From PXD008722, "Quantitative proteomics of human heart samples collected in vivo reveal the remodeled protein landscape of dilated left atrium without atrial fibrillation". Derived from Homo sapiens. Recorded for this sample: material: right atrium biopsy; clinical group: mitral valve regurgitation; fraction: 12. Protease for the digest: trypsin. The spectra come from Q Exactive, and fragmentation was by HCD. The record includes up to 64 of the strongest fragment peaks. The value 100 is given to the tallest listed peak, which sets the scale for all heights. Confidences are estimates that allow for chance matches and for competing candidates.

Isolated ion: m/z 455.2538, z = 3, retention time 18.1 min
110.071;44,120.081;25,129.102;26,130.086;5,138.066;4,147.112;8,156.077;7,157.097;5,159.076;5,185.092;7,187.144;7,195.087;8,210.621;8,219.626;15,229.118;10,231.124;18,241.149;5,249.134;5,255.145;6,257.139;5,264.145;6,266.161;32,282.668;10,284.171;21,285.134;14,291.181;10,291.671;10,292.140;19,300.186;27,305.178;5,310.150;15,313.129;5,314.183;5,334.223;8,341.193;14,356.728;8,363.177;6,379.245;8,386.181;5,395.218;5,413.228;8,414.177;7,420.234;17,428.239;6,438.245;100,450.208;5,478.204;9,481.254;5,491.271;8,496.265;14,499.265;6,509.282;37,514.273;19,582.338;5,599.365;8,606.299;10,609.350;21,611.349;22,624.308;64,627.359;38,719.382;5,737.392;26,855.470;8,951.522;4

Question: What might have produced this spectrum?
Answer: KHFTILDAPGHK
Certainty: confident

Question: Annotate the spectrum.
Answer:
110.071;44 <imm(H)>,120.081;25 <imm(F)>,129.102;26 <y1-H2O>,130.086;5 <y1-NH3>,138.066;4 <?>,147.112;8 <y1>,156.077;7 <?>,157.097;5 <?>,159.076;5 <?>,185.092;7 <?>,187.144;7 <?>,195.087;8 <internal GH>,210.621;8 <?>,219.626;15 <y4++>,229.118;10 <internal LD>,231.124;18 <?>,241.149;5 <?>,249.134;5 <b2-NH3>,255.145;6 <y5++>,257.139;5 <internal HF-CO>,264.145;6 <?>,266.161;32 <b2>,282.668;10 <?>,284.171;21 <y2>,285.134;14 <internal HF>,291.181;10 <?>,291.671;10 <?>,292.140;19 <internal PGH>,300.186;27 <?>,305.178;5 <b5-H2O++>,310.150;15 <?>,313.129;5 <?>,314.183;5 <b5++>,334.223;8 <?>,341.193;14 <y3>,356.728;8 <?>,363.177;6 <internal APGH>,379.245;8 <?>,386.181;5 <internal HFT>,395.218;5 <b3-H2O>,413.228;8 <b3>,414.177;7 <?>,420.234;17 <y4-H2O>,428.239;6 <b7++>,438.245;100 <y4>,450.208;5 <?>,478.204;9 <?>,481.254;5 <?>,491.271;8 <?>,496.265;14 <b4-H2O>,499.265;6 <internal HFTI>,509.282;37 <y5>,514.273;19 <b4>,582.338;5 <?>,599.365;8 <a5>,606.299;10 <y6-H2O>,609.350;21 <b5-H2O>,611.349;22 <?>,624.308;64 <y6>,627.359;38 <b5>,719.382;5 <y7-H2O>,737.392;26 <y7>,855.470;8 <b7>,951.522;4 <y9>

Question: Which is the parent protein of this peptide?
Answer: Eukaryotic peptide chain release factor GTP-binding subunit ERF3B (GSPT2, Q8IYD1), residues 281 to 292 (shared; other genes: 1).

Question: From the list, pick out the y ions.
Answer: y1, y2, y3, y4, y5, y6, y7 and y9.